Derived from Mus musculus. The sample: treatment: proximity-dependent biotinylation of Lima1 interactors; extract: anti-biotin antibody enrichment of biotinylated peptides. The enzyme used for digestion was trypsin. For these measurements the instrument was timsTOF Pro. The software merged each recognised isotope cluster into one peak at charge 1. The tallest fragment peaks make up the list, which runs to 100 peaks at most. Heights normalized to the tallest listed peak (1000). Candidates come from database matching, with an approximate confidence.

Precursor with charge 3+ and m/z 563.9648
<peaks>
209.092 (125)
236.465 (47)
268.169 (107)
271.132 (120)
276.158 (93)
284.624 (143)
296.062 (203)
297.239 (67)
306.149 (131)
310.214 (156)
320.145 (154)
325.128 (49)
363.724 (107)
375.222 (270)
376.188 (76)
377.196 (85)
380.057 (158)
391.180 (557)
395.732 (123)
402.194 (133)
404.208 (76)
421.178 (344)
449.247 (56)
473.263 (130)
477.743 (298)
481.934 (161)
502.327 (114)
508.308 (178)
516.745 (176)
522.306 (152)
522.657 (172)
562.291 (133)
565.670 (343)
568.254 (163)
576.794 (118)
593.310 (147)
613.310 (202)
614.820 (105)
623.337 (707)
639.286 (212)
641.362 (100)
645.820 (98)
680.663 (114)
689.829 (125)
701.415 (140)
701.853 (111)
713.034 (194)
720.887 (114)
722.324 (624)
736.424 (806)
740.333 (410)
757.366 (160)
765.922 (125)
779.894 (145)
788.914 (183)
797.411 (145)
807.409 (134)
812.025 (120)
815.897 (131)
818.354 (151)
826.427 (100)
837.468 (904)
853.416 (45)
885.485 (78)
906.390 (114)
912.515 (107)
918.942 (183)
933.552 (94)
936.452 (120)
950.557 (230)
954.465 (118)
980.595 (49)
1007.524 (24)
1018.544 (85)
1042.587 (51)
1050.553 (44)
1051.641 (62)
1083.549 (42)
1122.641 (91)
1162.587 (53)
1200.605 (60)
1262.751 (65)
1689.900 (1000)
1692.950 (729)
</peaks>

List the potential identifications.
PEGHFATITLTFIDK
Certainty: confident, 99%

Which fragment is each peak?
375.22 y(3); 623.34 y(5); 736.42 y(6); 837.47 y(7); 950.56 y(8); 1122.64 y(10); 421.18 b(4); 568.25 b(5); 639.29 b(6); 320.15 b(6)++; 740.33 b(7); 853.42 b(8); 954.47 b(9); 477.74 b(9)++; 209.09 b(2)-H2O; 722.32 b(7)-H2O; 936.45 b(9)-H2O; 376.19 internal-FID

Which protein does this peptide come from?
Activator of 90 kDa heat shock protein ATPase homolog 1 (Ahsa1, Q8BK64), residues 280 to 294.

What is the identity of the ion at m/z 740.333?
At m/z 740.333 the ion is b(7), which denotes the first 7 residues (PEGHFAT), charge 1+.